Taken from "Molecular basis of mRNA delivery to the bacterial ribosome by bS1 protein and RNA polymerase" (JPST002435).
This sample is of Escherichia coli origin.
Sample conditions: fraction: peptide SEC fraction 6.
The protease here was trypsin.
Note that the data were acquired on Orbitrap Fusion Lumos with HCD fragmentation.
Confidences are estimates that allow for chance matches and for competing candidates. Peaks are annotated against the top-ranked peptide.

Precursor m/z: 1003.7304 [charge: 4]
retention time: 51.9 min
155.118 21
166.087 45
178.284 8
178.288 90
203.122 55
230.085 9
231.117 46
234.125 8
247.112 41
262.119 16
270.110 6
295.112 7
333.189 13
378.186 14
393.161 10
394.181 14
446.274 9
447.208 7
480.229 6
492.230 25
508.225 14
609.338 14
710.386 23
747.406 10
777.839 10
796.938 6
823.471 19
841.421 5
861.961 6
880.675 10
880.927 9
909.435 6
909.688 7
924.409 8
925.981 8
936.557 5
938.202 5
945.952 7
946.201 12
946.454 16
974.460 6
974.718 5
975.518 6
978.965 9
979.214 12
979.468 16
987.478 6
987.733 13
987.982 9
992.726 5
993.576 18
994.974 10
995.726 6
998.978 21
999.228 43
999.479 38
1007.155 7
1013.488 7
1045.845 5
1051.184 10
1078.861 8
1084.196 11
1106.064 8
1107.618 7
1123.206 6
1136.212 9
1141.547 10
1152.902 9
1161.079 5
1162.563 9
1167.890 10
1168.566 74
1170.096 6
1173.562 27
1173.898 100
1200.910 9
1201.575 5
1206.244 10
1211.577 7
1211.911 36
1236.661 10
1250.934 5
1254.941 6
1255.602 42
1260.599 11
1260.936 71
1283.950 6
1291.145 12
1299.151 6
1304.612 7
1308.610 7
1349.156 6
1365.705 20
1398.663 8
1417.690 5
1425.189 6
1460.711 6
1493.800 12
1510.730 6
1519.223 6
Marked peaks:
m/z 247.112: b2
m/z 270.110: PGD internal
m/z 333.189: y3
m/z 394.181: b3
m/z 446.274: y4
m/z 480.229: a4
m/z 508.225: b4
m/z 609.338: y5
m/z 710.386: y6
m/z 747.406: y13++
m/z 796.938: y14++
m/z 823.471: y7
m/z 925.981: y16++
m/z 936.557: y8
m/z 975.518: y17++
m/z 987.478: parent-CH4SO++++
m/z 987.733: parent-CH4SO++++ M+1
m/z 987.982: parent-CH4SO++++ M+2
m/z 993.576: y9
m/z 998.978: parent-H2O++++
m/z 999.228: parent-NH3++++
m/z 999.479: parent-NH3++++ M+1
m/z 1078.861: y28+++
m/z 1107.618: y10
m/z 1136.212: y30+++
m/z 1168.566: y31+++
m/z 1236.661: y11
m/z 1255.602: y33+++
m/z 1304.612: y34+++
m/z 1365.705: y12
m/z 1493.800: y13
m/z 1510.730: y26++
Suggested sequence: VM[+15.9949]FNPGDTITSHDGWQMQVEEVKEENGLLTYIGTR as its M+1 isotope, likely
Observed mass: 4010.892 Da (M+1 peak)